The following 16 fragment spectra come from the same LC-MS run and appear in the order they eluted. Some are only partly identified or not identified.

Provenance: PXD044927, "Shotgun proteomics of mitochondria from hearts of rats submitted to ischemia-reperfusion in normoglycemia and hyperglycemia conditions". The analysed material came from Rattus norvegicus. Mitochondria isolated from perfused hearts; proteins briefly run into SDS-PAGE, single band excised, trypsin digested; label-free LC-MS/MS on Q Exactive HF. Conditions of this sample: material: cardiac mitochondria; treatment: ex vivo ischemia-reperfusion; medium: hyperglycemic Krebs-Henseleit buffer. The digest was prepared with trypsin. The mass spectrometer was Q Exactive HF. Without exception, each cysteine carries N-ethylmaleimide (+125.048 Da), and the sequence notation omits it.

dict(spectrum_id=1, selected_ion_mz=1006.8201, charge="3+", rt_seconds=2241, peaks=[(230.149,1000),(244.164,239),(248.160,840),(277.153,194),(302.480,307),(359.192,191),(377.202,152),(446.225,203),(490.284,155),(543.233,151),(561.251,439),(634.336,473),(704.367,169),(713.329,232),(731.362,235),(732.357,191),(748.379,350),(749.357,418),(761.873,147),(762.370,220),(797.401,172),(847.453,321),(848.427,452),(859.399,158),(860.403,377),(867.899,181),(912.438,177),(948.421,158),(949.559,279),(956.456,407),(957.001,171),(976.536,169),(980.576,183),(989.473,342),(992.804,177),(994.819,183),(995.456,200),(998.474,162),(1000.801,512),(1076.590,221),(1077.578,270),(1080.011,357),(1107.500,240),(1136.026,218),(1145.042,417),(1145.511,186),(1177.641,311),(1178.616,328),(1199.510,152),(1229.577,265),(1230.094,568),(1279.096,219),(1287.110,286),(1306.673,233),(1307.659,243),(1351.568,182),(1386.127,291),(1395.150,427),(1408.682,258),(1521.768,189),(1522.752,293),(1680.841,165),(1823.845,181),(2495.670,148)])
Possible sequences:
1. TKSEN(deam)GLEFTSSGSANTETTKVNGSLETK | 45%
2. TKSENGLEFTSSGSAN(deam)TETTKVNGSLETK | 35%
3. TKSENGLEFTSSGSANTETTKVN(deam)GSLETK | 15%
Organism: Rattus norvegicus
Peak assignments, assuming the first: 230.149 b2; 248.160 y2; 359.192 y3-18; 377.202 y3; 446.225 b4; 490.284 y4; 543.233 b5-18; 561.251 b5; 634.336 y6; 704.367 y13(2+); 731.362 b7; 748.379 y7; 847.453 y8; 860.403 b8; 912.438 y18(2+); 1000.801 precursor-18(3+); 1076.590 y10; 1080.011 y21(2+); 1136.026 b22(2+); 1177.641 y11; 1229.577 y24(2+); 1287.110 y25(2+); 1306.673 y12; 1386.127 b27(2+); 1395.150 y27(2+); 1521.768 y14

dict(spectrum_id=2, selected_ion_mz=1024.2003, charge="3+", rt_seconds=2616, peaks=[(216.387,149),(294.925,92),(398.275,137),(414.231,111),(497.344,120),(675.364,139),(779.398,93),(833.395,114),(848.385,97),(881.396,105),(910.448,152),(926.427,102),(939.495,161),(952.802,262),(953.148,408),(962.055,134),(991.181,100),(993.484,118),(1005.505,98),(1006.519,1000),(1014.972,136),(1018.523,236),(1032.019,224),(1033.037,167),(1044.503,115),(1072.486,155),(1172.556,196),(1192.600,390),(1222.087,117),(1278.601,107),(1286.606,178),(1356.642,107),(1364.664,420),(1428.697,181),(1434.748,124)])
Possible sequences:
1. VIKGVEVTVGHEQEEGGKWPYAGTAEAVK picked at isotope +2 | 90%
Elemental formula: C137H214N36O44; Intensity explained: 57%
Peak assignments: 398.275 b4; 414.231 KGVE internal; 497.344 b5; 675.364 y7; 952.802 y27(3+); 1006.519 y10; 1032.019 b19(2+); 1072.486 y20(2+); 1172.556 y22(2+); 1192.600 y11; 1222.087 y23(2+); 1286.606 y24(2+); 1364.664 y26(2+); 1428.697 y27(2+); 1434.748 y14

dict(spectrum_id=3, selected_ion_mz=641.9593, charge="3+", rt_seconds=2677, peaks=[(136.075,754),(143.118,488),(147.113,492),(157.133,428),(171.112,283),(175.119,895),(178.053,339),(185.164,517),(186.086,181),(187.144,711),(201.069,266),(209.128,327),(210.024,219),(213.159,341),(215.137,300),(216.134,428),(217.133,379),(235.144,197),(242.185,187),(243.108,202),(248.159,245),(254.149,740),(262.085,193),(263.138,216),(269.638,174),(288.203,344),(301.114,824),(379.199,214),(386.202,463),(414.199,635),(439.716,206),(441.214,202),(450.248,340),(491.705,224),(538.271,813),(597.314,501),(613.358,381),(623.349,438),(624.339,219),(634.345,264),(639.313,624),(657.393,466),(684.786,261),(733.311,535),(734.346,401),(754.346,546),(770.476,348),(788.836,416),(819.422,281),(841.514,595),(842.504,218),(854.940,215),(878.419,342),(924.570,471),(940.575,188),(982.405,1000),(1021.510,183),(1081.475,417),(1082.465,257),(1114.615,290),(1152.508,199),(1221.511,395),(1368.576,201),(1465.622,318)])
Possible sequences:
1. SKNQPFCDGSHFFQR picked at isotope +1 | 98%
Elemental formula: C85H119N25O25S; Intensity explained: 21%
Peak assignments: 175.119 y1; 216.134 b2; 269.638 b5-17(2+); 439.716 y7(2+); 441.214 b4-17; 450.248 y3; 597.314 y4; 684.786 y10(2+); 733.311 y11(2+); 788.836 y12-17(2+); 878.419 y7; 1221.511 y9; 1368.576 y10; 1465.622 y11

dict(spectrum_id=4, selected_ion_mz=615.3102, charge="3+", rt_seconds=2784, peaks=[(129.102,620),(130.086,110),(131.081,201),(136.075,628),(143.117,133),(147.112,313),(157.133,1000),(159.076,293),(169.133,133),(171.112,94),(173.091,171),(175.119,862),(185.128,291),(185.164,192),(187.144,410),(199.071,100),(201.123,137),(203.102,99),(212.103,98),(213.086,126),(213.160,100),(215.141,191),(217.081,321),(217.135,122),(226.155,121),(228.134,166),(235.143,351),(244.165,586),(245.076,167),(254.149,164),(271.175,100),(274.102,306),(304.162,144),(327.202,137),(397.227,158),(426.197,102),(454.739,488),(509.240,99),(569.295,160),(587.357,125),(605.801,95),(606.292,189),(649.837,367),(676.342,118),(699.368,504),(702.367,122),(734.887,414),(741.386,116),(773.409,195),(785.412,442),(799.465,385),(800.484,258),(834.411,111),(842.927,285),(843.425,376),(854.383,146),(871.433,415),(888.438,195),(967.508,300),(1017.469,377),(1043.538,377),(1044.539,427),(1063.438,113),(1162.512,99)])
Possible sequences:
1. TGDTAVFKDDRYWIR picked at isotope +1 | 99%
Elemental formula: C83H123N23O25; Intensity explained: 36%; Organism: Rattus norvegicus
Peak assignments: 131.081 a2; 136.075 immonium Y; 159.076 b2; 175.119 y1; 271.175 y2-17; 274.102 b3; 397.227 y5(2+); 454.739 y6(2+); 649.837 y9(2+); 699.368 y10(2+); 734.887 y11(2+); 785.412 y12(2+); 834.411 y13-17(2+); 842.927 y13(2+); 843.425 y13(2+)+i; 871.433 y14(2+)

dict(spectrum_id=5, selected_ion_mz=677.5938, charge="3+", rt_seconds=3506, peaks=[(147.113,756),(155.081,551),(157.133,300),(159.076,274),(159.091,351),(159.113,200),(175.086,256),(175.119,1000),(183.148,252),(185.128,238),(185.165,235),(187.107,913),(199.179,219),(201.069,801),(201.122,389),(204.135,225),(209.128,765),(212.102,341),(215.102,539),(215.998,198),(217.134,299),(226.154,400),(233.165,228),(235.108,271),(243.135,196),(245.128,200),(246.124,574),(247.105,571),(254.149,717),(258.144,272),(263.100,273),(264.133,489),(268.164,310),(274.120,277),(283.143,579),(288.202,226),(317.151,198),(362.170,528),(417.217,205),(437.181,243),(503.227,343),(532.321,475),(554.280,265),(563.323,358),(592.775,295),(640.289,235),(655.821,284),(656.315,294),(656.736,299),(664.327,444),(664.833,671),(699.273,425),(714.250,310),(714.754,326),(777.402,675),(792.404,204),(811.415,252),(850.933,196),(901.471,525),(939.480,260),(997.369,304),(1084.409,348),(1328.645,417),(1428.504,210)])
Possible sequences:
1. QYYFDCSCEHCQK picked at isotope +2 | 99%
Elemental formula: C88H117N21O29S3; Intensity explained: 19%; Organism: Rattus norvegicus
Peak assignments: 147.113 y1; 258.144 y2-17; 264.133 a2; 274.120 b2-18; 437.181 b3-18; 503.227 y3; 640.289 y4; 656.736 y8(2+); 699.273 b5-18; 714.250 y9(2+); 714.754 y9(2+)+i; 997.369 y6; 1084.409 y7

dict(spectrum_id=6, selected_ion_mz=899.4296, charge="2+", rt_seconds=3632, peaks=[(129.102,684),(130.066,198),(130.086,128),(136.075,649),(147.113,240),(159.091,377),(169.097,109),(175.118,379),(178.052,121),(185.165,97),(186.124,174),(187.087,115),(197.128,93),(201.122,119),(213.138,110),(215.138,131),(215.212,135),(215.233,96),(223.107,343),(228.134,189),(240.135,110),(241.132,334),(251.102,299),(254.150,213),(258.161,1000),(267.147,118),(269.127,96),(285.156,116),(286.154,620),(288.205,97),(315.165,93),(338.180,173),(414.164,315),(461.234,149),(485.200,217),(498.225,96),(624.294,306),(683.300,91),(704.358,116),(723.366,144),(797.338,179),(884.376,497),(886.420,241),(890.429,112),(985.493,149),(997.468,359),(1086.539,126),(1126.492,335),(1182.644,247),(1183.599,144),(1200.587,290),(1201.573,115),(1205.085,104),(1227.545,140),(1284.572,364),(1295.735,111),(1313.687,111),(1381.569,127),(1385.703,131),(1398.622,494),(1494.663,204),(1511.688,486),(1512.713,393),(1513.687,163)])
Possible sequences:
1. WVLNGTELSNSEEYR picked at isotope +1 | 99%
Elemental formula: C78H117N21O28; Intensity explained: 49%; Organism: Rattus norvegicus
Peak assignments: 136.075 immonium Y; 159.091 immonium W; 175.118 y1; 201.122 LS internal; 228.134 LN internal; 258.161 a2; 285.156 LNG internal; 286.154 b2; 315.165 LSN internal; 338.180 y2; 683.300 y5; 797.338 y6; 884.376 y7; 890.429 precursor-17(2+); 997.468 y8; 1126.492 y9; 1201.573 b11; 1227.545 y10; 1284.572 y11; 1381.569 y12-17; 1398.622 y12; 1494.663 y13-17; 1511.688 y13

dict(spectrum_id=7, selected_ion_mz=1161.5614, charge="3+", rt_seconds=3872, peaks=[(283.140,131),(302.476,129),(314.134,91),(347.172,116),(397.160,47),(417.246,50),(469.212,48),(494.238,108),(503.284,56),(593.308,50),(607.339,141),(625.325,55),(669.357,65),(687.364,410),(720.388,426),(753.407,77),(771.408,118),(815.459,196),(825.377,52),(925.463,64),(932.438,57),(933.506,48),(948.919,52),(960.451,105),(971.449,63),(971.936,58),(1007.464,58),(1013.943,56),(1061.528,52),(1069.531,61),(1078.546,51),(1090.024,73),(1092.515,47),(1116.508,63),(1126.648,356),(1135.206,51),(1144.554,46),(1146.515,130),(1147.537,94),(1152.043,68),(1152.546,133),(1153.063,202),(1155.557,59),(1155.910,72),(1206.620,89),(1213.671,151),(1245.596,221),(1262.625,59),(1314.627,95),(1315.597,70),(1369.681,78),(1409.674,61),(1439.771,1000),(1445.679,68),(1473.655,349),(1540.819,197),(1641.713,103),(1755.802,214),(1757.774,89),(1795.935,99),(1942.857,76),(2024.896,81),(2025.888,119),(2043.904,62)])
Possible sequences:
1. AFQFVETHGEVCPAN(deam)WTPESPTIKPSPTASK | 65%
2. AFQFVETHGEVCPANWTPESPTIKPSPTASK picked at isotope +1 | 25%
Organism: Rattus norvegicus
Peak assignments, assuming the first: 314.134 PES internal; 347.172 b3; 494.238 b4; 503.284 y5; 593.308 b5; 607.339 y12(2+); 669.357 y7-18; 687.364 y7; 720.388 y14(2+); 815.459 y8; 960.451 b8; 971.936 b16(2+); 1013.943 b17-17(2+); 1126.648 y11; 1146.515 b10; 1155.557 precursor-18(3+); 1213.671 y12; 1245.596 b11; 1439.771 y14; 1445.679 y26(2+); 1473.655 b12; 1540.819 y15; 1641.713 b14; 1942.857 b16; 2025.888 b17-18; 2043.904 b17

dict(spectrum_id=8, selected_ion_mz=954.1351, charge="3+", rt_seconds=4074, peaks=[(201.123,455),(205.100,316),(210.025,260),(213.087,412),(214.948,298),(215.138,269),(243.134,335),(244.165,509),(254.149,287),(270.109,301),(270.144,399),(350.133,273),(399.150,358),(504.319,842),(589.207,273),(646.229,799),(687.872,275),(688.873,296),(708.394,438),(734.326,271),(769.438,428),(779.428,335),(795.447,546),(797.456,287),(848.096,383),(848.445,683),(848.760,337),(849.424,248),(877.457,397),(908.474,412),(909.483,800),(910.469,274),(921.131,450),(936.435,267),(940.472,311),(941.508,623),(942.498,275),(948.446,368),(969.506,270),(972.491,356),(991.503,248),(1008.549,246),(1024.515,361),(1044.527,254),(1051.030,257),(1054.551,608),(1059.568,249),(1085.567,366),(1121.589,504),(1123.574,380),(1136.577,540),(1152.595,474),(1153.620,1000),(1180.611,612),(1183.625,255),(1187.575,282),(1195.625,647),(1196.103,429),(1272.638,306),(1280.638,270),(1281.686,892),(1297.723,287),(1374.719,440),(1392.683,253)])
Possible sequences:
1. RTPSLLEQEVKPSTELEYLGPDEND picked at isotope +1 | 90%
Elemental formula: C123H195N31O47; Intensity explained: 27%; Organism: Rattus norvegicus
Peak assignments: 270.109 GPD internal; 399.150 GPDE internal; 589.207 y5; 646.229 y6; 779.428 b7-18; 797.456 b7; 848.445 b15(2+); 908.474 b8-17; 909.483 b8-17+i; 969.506 b17(2+); 1051.030 b18(2+); 1054.551 b9; 1136.577 b10-17; 1153.620 b10

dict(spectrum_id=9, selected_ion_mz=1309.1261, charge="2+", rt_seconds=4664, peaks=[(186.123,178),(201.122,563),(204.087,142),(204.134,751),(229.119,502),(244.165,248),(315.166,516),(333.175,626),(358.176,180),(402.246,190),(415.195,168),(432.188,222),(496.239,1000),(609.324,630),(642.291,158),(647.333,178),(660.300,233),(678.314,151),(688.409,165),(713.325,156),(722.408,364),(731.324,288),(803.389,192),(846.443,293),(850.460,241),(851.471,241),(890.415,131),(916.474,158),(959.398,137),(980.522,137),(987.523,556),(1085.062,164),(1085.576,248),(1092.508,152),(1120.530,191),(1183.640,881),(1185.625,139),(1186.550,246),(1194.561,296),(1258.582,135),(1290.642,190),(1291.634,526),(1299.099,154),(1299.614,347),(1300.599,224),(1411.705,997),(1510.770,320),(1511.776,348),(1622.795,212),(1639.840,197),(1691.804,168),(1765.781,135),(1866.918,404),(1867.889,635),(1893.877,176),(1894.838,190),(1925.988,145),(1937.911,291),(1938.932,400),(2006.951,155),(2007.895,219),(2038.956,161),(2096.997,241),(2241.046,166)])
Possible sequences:
1. EVFGSGTACQ(deam)VCPVHQILYEGK picked at isotope +1 | 75%
2. EVFGSGTACQVCPVHQILYEGK picked at isotope +2 | 15%
Organism: Rattus norvegicus
Peak assignments, assuming the first: 186.123 y2-18; 201.122 a2; 204.134 y2; 229.119 b2; 315.166 y3-18; 333.175 y3; 358.176 b3-18; 415.195 b4-18; 496.239 y4; 609.324 y5; 660.300 b7-18; 678.314 b7; 722.408 y6; 731.324 b8-18; 850.460 y7; 959.398 b9-18; 987.523 y8; 1092.508 y18(2+); 1183.640 y10; 1194.561 y20(2+); 1299.614 precursor-18(2+); 1411.705 y11; 1510.770 y12; 1511.776 y12+i; 1622.795 y13-17; 1639.840 y13; 1867.889 y14; 1894.838 b16; 1938.932 y15; 2007.895 b17; 2096.997 y17; 2241.046 y19

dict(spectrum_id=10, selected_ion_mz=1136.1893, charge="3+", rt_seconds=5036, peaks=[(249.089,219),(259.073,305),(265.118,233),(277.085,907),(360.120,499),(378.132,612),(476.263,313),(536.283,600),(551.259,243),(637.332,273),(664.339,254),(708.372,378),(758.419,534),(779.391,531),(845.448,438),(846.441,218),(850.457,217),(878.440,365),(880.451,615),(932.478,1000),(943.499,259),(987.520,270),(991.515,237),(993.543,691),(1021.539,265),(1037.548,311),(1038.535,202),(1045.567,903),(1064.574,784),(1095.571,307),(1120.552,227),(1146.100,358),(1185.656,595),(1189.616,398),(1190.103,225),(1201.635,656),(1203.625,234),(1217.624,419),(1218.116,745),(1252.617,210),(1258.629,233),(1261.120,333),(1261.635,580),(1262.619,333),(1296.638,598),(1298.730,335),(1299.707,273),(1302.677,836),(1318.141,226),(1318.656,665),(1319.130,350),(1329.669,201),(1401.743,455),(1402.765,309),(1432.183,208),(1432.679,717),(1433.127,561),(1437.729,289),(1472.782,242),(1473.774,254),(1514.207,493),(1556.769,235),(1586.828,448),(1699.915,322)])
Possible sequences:
1. M(ox)ETYCNSGSTDTSSVINAVTHALTAATPYTR picked at isotope +3 | 90%
2. M(ox)ETYCN(deam)SGSTDTSSVINAVTHALTAATPYTR picked at isotope +2 | 5%
Elemental formula: C142H223N39O54S2; Intensity explained: 51%; Organism: Rattus norvegicus
Peak assignments, assuming the first: 249.089 a2; 259.073 b2-18; 265.118 TY internal; 277.085 b2; 360.120 b3-18; 378.132 b3; 536.283 y4; 637.332 y5; 708.372 y6; 779.391 y7; 850.457 y16(2+); 880.451 y8; 943.499 y18(2+); 993.543 y9; 1037.548 y20(2+); 1064.574 y10; 1201.635 y11; 1217.624 y24(2+); 1218.116 y24(2+)+i; 1252.617 y25-17(2+); 1261.120 y25(2+); 1302.677 y12; 1318.141 y26(2+); 1401.743 y13; 1432.183 y27(2+); 1432.679 y27(2+)+i; 1472.782 y14; 1473.774 y14+i; 1586.828 y15; 1699.915 y16

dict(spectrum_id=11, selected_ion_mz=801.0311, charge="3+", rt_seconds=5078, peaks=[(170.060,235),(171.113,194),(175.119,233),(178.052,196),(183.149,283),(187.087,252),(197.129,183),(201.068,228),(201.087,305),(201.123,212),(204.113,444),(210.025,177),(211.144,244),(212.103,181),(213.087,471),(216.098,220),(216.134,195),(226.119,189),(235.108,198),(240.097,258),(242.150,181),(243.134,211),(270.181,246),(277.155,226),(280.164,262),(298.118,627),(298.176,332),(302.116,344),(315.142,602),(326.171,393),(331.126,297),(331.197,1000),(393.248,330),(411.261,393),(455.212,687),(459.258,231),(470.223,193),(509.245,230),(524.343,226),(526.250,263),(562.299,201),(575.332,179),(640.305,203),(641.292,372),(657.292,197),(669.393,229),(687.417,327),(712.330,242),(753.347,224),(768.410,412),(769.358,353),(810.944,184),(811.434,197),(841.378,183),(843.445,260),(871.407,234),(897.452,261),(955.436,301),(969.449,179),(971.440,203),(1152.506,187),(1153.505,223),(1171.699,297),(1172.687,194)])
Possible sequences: not identified

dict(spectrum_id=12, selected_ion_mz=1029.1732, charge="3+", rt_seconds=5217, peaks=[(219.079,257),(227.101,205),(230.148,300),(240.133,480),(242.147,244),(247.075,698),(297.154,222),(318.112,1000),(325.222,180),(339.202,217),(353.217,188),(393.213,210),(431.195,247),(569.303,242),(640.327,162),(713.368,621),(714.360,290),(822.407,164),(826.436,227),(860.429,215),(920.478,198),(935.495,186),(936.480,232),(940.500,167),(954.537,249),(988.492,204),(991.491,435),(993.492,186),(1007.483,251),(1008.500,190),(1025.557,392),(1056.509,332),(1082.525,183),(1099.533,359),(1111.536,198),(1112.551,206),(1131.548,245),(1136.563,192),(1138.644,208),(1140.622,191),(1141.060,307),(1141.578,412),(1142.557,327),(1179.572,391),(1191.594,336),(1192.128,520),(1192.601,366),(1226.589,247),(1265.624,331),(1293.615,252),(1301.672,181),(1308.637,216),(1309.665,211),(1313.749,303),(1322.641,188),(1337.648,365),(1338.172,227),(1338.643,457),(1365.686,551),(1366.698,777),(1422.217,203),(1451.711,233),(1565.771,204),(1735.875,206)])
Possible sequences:
1. TKYWELIYEDCM(ox)DLIAKLPCVAAK picked at isotope +3 | 85%
Elemental formula: C141H216N30O41S3; Intensity explained: 19%
Peak assignments: 230.148 b2; 393.213 b3; 713.368 y6; 826.436 y7; 954.537 y8; 993.492 y16(2+); 1025.557 y9; 1099.533 y18-64(2+); 1131.548 y18(2+); 1138.644 y10; 1179.572 y19-17(2+); 1226.589 b9

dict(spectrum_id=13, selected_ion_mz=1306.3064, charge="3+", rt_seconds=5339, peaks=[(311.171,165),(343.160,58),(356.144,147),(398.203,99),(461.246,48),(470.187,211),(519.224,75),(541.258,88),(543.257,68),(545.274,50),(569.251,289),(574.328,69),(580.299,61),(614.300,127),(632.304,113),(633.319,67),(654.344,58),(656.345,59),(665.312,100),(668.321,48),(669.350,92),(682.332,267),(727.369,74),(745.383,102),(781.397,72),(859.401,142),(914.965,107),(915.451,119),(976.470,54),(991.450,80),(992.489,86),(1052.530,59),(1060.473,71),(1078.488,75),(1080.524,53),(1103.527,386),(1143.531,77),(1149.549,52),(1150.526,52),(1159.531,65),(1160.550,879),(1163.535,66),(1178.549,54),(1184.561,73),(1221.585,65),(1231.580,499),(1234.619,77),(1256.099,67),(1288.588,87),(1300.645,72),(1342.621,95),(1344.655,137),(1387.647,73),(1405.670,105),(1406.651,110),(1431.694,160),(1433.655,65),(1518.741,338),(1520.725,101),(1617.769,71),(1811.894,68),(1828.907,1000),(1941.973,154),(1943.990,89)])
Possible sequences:
1. ASATGMIIMDSVEVPEENVLPNVSSLAGPFGCLNTAR picked at isotope +2 | 60%
2. ASATGMIIMDSVEVPEEN(deam)VLPNVSSLAGPFGCLNTAR picked at isotope +1 | 30%
Organism: Rattus norvegicus
Peak assignments, assuming the first: 311.171 PNV internal; 343.160 ENV internal; 356.144 PEE internal; 398.203 PNVS internal; 461.246 y4; 470.187 PEEN internal; 519.224 b6; 543.257 y9-18(2+); 569.251 PEENV internal; 574.328 y5; 614.300 b7-18; 632.304 b7; 727.369 b8-18; 745.383 b8; 859.401 y7; 914.965 y17(2+); 991.450 b10; 1060.473 b11-18; 1078.488 b11; 1103.527 y9; 1143.531 y10-17; 1159.531 b12-18; 1160.550 y10; 1231.580 y11; 1288.588 b13-18; 1344.655 y12; 1387.647 b14-18; 1405.670 b14; 1431.694 y13; 1518.741 y14; 1811.894 y17-17; 1828.907 y17; 1941.973 y18

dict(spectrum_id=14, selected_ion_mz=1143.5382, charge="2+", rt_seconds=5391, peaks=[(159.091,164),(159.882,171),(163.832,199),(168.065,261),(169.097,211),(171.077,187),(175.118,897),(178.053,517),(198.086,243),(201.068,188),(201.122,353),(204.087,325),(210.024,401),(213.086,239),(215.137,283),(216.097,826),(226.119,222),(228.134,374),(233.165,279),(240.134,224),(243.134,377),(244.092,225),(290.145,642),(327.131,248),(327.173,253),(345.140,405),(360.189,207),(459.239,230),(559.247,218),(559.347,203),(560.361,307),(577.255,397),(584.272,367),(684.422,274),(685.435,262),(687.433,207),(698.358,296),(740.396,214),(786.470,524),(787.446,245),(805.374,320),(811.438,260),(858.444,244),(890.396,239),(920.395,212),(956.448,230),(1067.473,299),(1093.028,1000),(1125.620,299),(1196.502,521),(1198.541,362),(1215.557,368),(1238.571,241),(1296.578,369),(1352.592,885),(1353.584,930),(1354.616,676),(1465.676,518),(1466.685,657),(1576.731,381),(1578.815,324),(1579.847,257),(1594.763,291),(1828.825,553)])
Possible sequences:
1. NTEISFQLGVEFDEVTADDR picked at isotope +1 | 90%
2. NTEISFQ(deam)LGVEFDEVTADDR | 10%
Elemental formula: C98H149N25O38; Intensity explained: 34%; Organism: Rattus norvegicus
Peak assignments, assuming the first: 175.118 y1; 198.086 b2-18; 216.097 b2; 290.145 y2; 327.131 b3-18; 345.140 b3; 559.247 y5-18; 577.255 y5; 805.374 y7; 920.395 y8; 1196.502 y10; 1352.592 y12; 1353.584 y12+i; 1465.676 y13; 1466.685 y13+i

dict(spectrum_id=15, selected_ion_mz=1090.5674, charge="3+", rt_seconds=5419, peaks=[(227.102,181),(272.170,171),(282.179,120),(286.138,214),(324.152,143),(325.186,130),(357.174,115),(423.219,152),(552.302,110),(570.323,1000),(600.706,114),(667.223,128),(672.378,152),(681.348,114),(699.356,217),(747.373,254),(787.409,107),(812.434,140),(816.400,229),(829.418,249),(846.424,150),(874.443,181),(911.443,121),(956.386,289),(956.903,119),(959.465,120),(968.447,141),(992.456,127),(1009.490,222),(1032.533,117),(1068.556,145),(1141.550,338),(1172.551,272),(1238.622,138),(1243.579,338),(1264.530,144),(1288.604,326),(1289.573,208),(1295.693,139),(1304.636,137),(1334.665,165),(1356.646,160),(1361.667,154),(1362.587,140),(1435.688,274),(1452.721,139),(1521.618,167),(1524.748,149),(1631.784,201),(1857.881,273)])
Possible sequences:
1. ISEAESVLLAGVEIPEPVFFCTIEPPSAAK picked at isotope +1 | 90%
Elemental formula: C150H234N32O47S; Intensity explained: 29%; Organism: Rattus norvegicus
Peak assignments: 286.138 GVE internal; 324.152 PEP internal; 357.174 AGVE internal; 423.219 PEPV internal; 552.302 y6-18; 681.348 y7-18; 699.356 y7; 812.434 y8; 816.400 y14(2+); 829.418 b8; 1141.550 y10; 1288.604 y11; 1631.784 y14; 1857.881 y16

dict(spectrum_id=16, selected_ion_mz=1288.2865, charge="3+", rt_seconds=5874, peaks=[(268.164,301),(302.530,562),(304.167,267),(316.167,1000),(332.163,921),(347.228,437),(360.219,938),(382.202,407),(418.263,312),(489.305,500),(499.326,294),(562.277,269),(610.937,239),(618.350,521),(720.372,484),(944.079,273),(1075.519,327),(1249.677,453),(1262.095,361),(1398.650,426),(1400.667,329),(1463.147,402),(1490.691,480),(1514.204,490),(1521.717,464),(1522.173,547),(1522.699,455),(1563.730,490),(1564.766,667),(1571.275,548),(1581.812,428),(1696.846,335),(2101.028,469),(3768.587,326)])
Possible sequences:
1. MAILQYVTESMAYM(ox)LSANMDQGFKDFQIEAAISK picked at isotope +2 | 65%
2. MAILQYVTESMAYMLSANM(ox)DQGFKDFQIEAAISK picked at isotope +2 | 25%
Organism: Rattus norvegicus
Peak assignments, assuming the first: 316.167 b3; 347.228 y3; 418.263 y4; 489.305 y5; 618.350 y6; 720.372 b6; 1249.677 y11; 1262.095 y22(2+); 1521.717 y27(2+); 1581.812 y14; 1696.846 y15